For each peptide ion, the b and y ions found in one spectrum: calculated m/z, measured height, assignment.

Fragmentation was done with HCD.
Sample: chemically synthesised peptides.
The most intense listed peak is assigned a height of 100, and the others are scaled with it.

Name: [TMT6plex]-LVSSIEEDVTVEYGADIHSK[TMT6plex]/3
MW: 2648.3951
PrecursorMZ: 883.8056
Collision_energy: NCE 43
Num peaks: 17
300.6870 16 y3²⁺
343.2543 31 b1
376.2757 62 y1
442.3227 99 b2
463.3078 100 y2
529.3547 30 b3
600.3667 48 y3
616.3867 67 b4
713.4507 25 y4
729.4708 60 b5
858.5134 58 b6
956.5363 19 y7
987.5560 19 b7
1102.5829 76 b8
1119.5996 10 y8
1201.6514 8 b9
1248.6422 8 y9

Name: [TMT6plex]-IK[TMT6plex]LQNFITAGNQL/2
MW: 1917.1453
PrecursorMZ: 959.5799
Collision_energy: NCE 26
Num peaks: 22
260.1605 10 y2
343.2543 4 b1
374.2034 7 y3
431.2249 4 y4
502.2620 11 y5
601.8867 11 b6²⁺
603.3097 22 y6
658.4288 27 b7²⁺
700.5121 5 b2
708.9526 30 b8²⁺
716.3937 5 y7
744.4711 50 b9²⁺
772.9819 22 b10²⁺
813.5963 4 b3
830.0034 42 b11²⁺
894.0327 100 b12²⁺
941.6548 6 b4
1055.6978 3 b5
1202.7661 7 b6
1315.8502 15 b7
1416.8979 9 b8
1487.9351 4 b9

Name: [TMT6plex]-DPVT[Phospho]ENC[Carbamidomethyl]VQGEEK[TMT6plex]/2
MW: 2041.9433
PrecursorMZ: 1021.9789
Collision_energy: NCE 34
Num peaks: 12
345.1971 100 b1
376.2757 26 y1
442.2499 9 b2
505.3183 15 y2
541.3184 16 b3
634.3609 4 y3
691.3824 21 y4
819.4410 13 y5
918.5094 7 y6
1078.5400 6 y7
1192.5830 8 y8
1321.6255 5 y9

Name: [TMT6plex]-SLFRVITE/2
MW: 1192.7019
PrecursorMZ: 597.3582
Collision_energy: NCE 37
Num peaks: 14
148.0604 20 y1
249.1081 78 y2
317.2022 31 b1
367.2315 100 b4²⁺
416.7657 28 b5²⁺
430.2863 60 b2
473.3078 40 b6²⁺
523.8316 40 b7²⁺
577.3547 32 b3
617.3617 6 y5
764.4301 16 y6
832.5242 5 b5
877.5142 21 y7
945.6083 5 b6

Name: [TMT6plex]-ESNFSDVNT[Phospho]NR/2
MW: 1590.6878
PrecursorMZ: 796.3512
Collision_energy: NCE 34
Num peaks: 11
175.1190 25 y1
289.1619 47 y2
359.2128 46 b1
446.2448 9 b2
560.2878 16 b3
683.2872 8 y5
707.3562 15 b4
794.3882 7 b5
909.4152 100 b6
1008.4836 19 b7
1122.5265 18 b8

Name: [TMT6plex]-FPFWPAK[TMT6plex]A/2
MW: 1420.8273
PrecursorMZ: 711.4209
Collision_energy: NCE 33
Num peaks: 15
308.2050 1 y4²⁺
377.2386 100 b1
401.2447 4 y5²⁺
447.3128 6 y2
474.2914 3 b2
518.3500 3 y3
523.3052 7 y7²⁺
615.4027 76 y4
621.3598 14 b3
666.8971 14 b7²⁺
801.4821 16 y5
807.4391 21 b4
948.5505 4 y6
975.5290 2 b6
1045.6033 72 y7

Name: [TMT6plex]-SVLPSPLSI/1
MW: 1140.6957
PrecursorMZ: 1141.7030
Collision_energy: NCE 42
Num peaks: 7
219.1339 5 y2
317.2022 100 b1
416.2707 85 b2
429.2708 4 y4
529.3547 34 b3
626.4075 2 b4
713.4395 3 b5

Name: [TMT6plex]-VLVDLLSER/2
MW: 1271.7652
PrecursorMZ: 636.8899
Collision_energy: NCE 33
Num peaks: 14
175.1190 46 y1
329.2386 27 b1
391.1936 4 y3
442.3227 19 b2
541.3911 17 b3
617.3617 100 y5
656.4180 86 b4
732.3887 24 y6
769.5021 15 b5
831.4570 13 y7
882.5862 8 b6
944.5411 18 y8
969.6182 4 b7
1098.6608 7 b8

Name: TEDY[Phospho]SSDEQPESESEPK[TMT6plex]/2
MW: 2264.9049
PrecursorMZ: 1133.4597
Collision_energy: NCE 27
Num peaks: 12
473.3285 53 y2
589.1542 12 b4
602.3711 7 y3
689.4031 19 y4
818.4457 5 y5
878.2452 10 b7
905.4777 15 y6
1007.2877 13 b8
1131.5731 100 y8
1135.3463 37 b9
1259.6317 12 y9
1388.6743 7 y10

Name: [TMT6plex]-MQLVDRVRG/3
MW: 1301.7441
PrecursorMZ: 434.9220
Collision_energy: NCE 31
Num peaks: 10
244.1586 56 y4²⁺
331.2088 12 y3
361.2107 31 b1
471.7776 12 y8²⁺
486.7785 6 b6²⁺
487.3099 12 y4
489.2693 100 b2
602.3533 75 b3
701.4053 6 y6
816.4487 25 b5

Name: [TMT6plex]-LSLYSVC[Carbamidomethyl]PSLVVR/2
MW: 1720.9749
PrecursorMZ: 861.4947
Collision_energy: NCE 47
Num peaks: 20
175.1190 93 y1
274.1874 17 y2
343.2543 82 b1
373.2558 10 y3
430.2863 100 b2
486.3398 8 y4
543.3704 51 b3
573.3719 2 y5
670.4246 15 y6
706.4337 38 b4
793.4657 46 b5
830.4553 6 y7
892.5341 12 b6
929.5237 3 y8
1016.5557 5 y9
1052.5648 9 b7
1179.6190 4 y10
1349.7336 1 b10
1379.7351 3 y12
1547.8705 1 b12

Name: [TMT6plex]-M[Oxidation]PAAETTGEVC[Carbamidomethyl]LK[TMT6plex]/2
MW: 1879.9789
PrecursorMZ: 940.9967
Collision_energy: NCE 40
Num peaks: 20
376.2757 100 y1
377.2056 44 b1
474.2584 4 b2
489.3598 46 y2
545.2955 5 b3
616.3326 4 b4
649.3904 85 y3
745.3752 4 b5
748.4589 49 y4
752.8976 2 y12²⁺
846.4229 1 b6
877.5015 13 y5
934.5229 39 y6
1035.5706 29 y7
1133.5345 2 b9
1136.6183 21 y8
1265.6609 11 y9
1336.6980 11 y10
1407.7351 5 y11
1504.7878 20 y12